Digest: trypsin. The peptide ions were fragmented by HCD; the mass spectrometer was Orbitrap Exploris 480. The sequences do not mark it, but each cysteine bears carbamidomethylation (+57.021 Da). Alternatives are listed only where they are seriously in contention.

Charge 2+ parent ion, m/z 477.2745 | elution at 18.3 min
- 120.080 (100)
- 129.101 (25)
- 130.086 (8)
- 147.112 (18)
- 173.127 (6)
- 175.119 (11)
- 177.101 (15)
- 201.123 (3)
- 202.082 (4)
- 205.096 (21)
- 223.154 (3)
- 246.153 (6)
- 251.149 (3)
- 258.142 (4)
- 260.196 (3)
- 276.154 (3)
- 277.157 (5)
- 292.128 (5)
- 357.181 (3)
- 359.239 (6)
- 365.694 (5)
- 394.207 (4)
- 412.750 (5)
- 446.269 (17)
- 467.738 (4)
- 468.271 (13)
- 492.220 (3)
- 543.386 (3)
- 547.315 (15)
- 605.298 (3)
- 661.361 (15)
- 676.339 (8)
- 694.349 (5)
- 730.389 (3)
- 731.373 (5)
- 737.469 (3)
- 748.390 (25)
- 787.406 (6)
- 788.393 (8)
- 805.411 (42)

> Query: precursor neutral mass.
A neutral mass of 952.534 Da follows from (m/z − 1.00728) × 2.

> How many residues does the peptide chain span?
9 residues in total.

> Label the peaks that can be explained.
y(1) 147.112
y(2) 260.196
y(5) 543.386
y(7) 737.469
y(8)++ 412.750
b(7) 694.349
y(1)-H2O 129.101
y(1)-NH3 130.086
b(5)-H2O 492.220
b(6)-H2O 605.298
b(7)-H2O 676.339
precursor-H2O++ 468.271

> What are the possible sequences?
ESGHVLAIK
Reliability: firm, 99%
Alternatives: none